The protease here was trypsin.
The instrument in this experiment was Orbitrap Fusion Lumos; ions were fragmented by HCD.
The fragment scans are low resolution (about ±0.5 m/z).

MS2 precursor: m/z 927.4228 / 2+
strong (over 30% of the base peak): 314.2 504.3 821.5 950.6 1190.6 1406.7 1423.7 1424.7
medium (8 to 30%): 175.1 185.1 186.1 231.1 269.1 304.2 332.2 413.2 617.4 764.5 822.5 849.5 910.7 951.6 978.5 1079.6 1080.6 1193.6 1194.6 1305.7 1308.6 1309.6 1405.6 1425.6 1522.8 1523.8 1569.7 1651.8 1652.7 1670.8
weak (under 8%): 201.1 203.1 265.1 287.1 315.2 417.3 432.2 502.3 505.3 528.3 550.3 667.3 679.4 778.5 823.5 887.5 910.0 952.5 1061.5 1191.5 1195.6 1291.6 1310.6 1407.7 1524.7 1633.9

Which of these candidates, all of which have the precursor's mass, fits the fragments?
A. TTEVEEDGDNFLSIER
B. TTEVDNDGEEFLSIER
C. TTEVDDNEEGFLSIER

C = TTEVDDNEEGFLSIER. Matched b and y ions by option: 11 for A, 14 for B and 16 for C.

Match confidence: 0.99
Peaks accounted for: 175.1 [y1 or a2], 185.1 [b2-18], 203.1 [b2], 287.1 [y2-17], 304.2 [y2 or a3], 314.2 [b3-18], 332.2 [b3], 413.2 [b4-18], 417.3 [y3], 504.3 [y4], 505.3 [y4 M+1], 528.3 [b5-18], 617.4 [y5], 764.5 [y6], 821.5 [y7], 822.5 [y7 M+1], 887.5 [b8-17], 950.6 [y8], 951.6 [y8 M+1], 1061.5 [y9-18], 1079.6 [y9], 1080.6 [y9 M+1], 1193.6 [y10], 1194.6 [y10 M+1], 1291.6 [y11-17], 1308.6 [y11], 1309.6 [y11 M+1], 1405.6 [y12-18], 1423.7 [y12], 1424.7 [y12 M+1], 1522.8 [y13], 1523.8 [y13 M+1], 1633.9 [y14-18], 1651.8 [y14], 1652.7 [y14 M+1]